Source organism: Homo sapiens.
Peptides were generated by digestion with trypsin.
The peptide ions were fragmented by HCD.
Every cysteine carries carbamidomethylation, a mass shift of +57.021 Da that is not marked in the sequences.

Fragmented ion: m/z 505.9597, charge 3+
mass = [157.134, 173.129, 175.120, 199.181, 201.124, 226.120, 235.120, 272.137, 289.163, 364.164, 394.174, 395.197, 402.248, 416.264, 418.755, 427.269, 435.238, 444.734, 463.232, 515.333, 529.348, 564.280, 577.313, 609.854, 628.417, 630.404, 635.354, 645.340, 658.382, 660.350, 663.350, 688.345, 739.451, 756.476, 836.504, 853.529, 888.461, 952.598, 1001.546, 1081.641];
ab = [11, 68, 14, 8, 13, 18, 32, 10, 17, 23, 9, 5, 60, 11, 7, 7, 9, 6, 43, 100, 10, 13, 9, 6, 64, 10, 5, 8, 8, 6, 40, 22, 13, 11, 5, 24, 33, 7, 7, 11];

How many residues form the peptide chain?
13 residues.

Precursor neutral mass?
A neutral mass of 1514.857 Da follows from (m/z − 1.00728) × 3.

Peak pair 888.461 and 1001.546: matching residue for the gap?
The step is 113.085; leucine or isoleucine (L/I) has residue mass 113.084 and matches it.

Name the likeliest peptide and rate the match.
SIPHEVPQILINR - secure

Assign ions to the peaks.
173.13 -> a2+, 175.12 -> y1+, 201.12 -> b2+, 226.12 -> int PQ, 235.12 -> int PH, 272.14 -> y2-NH3+, 289.16 -> y2+, 364.16 -> int PHE, 402.25 -> y3+, 418.76 -> y7-NH3++, 427.27 -> y7++, 435.24 -> b4+, 444.73 -> b8++, 463.23 -> int PHEV, 515.33 -> y4+, 564.28 -> b5+, 609.85 -> y10++, 628.42 -> y5+, 635.35 -> a6+, 645.34 -> b6-H2O+, 658.38 -> y11++, 663.35 -> b6+, 688.35 -> int PHEVPQ, 739.45 -> y6-NH3+, 756.48 -> y6+, 836.50 -> y7-NH3+, 853.53 -> y7+, 888.46 -> b8+, 952.60 -> y8+, 1001.55 -> b9+, 1081.64 -> y9+

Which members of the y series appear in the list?
y1, y2, y3, y4, y5, y6, y7, y8, y9, y10 and y11.

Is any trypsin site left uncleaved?
None.

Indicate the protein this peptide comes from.
NAD-dependent protein deacetylase sirtuin-1 (SIRT1, Q96EB6), residues 454 to 466.